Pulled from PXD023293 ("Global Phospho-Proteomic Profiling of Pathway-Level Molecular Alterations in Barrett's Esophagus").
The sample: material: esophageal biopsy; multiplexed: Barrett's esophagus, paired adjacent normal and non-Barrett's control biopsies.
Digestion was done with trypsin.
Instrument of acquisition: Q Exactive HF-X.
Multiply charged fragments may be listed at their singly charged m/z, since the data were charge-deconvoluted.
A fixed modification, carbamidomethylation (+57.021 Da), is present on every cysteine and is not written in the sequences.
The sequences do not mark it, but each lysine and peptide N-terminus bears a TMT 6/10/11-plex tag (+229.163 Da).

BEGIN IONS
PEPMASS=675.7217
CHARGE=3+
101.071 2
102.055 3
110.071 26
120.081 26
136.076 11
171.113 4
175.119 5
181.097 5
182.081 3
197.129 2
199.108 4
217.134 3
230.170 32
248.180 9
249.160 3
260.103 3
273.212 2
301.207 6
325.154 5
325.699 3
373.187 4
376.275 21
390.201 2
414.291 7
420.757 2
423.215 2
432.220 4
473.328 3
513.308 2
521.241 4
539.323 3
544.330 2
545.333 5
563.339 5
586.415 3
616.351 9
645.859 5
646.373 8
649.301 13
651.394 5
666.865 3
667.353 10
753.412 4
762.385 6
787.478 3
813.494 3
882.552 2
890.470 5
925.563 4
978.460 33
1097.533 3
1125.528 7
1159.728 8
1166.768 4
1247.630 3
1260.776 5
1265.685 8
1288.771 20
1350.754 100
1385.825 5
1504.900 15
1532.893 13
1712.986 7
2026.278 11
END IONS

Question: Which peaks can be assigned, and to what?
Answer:
- immonium E, 102.055
- immonium F, 120.081
- immonium Y, 136.076
- y1, 182.081
- cleaved tag, 230.170
- a1, 273.212
- b1, 301.207
- b2, 414.291
- internal-GKE, 544.330
- b3, 545.333
- b4, 646.373
- b7, 1159.728
- a8, 1260.776
- b8, 1288.771
- b9, 1385.825
- a10, 1504.900
- b10, 1532.893
- b12-H2O, 1712.986

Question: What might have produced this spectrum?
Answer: ALMTVGKEPFPTIY
Confidence: very high, 99%

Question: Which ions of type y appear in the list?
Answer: y1.